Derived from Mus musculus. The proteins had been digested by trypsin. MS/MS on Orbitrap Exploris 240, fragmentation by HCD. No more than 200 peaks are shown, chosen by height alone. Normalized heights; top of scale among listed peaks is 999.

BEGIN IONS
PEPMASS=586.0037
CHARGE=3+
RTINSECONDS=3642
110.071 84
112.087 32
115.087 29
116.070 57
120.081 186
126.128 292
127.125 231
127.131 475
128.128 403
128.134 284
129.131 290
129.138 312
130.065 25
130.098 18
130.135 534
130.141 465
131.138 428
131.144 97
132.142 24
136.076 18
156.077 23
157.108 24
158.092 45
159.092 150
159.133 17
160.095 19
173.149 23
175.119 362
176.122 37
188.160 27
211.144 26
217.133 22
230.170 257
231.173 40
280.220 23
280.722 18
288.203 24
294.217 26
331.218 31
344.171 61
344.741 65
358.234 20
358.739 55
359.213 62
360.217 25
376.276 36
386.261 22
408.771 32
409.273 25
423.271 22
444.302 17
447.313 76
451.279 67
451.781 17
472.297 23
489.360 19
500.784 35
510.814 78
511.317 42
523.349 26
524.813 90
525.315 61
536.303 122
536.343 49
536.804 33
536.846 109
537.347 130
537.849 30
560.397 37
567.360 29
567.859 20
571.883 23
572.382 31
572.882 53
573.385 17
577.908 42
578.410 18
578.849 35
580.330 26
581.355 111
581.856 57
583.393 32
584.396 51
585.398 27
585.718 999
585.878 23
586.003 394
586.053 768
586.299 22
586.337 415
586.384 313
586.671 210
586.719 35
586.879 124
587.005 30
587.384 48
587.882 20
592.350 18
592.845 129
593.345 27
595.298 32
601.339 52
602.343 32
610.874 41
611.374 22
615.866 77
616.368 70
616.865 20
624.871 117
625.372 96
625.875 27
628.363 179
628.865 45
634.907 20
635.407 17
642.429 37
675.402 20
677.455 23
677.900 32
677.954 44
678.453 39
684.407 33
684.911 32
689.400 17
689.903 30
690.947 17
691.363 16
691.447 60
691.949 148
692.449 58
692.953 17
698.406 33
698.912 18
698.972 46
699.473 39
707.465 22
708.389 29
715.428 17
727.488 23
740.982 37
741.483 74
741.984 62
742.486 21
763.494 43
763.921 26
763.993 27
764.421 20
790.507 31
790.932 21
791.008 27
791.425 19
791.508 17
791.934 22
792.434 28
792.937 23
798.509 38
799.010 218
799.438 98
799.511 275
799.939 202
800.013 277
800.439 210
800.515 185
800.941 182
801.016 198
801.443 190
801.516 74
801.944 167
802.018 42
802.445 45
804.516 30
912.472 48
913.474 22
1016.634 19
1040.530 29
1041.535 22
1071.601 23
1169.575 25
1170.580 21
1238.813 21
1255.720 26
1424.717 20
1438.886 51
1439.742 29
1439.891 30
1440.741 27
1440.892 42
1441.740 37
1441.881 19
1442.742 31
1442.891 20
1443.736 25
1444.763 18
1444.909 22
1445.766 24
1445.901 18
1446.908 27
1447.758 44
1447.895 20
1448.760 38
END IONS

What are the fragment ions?
175.119	y1
595.298	y4
708.389	y5
912.472	y7
1040.530	y8
1169.575	y9
294.217	b1++
358.739	b2++
451.279	b4++
524.813	b5++
581.355	b6++
624.871	b7++
698.406	b8++
157.108	y1-H2O
158.092	y1-NH3
344.171	y2-NH3
691.363	y5-NH3
615.866	b7-H2O++
689.400	b8-H2O++
580.330	precursor-NH3+++
586.003	precursor+++
112.087	Imm-R-NH3
120.081	Imm-F
159.092	Imm-W
230.170	whole tag
126.128	reporter ion
127.125	reporter ion
127.131	reporter ion
128.128	reporter ion
128.134	reporter ion
129.131	reporter ion
129.138	reporter ion
130.135	reporter ion
130.141	reporter ion
131.138	reporter ion
131.144	reporter ion
132.142	reporter ion iso1
160.095	Imm-W iso1
176.122	y1 iso1
231.173	whole tag iso1
451.781	b4++ iso1
525.315	b5++ iso1
581.856	b6++ iso1
586.337	precursor+++ iso1
586.671	precursor+++ iso2
587.005	precursor+++ iso3
616.368	b7-H2O++ iso1
616.865	b7-H2O++ iso2
625.372	b7++ iso1
625.875	b7++ iso2
698.912	b8++ iso1
913.474	y7 iso1
1041.535	y8 iso1
1170.580	y9 iso1

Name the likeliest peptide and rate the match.
(tmt)-K(tmt)EQGFLSFWR
Posterior probability: 0.99

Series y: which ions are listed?
y1, y4, y5, y7, y8 and y9.

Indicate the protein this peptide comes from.
ADP/ATP translocase 1 (Slc25a4, P48962), residues 63 to 72.

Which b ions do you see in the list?
b1, b2, b4, b5, b6, b7 and b8.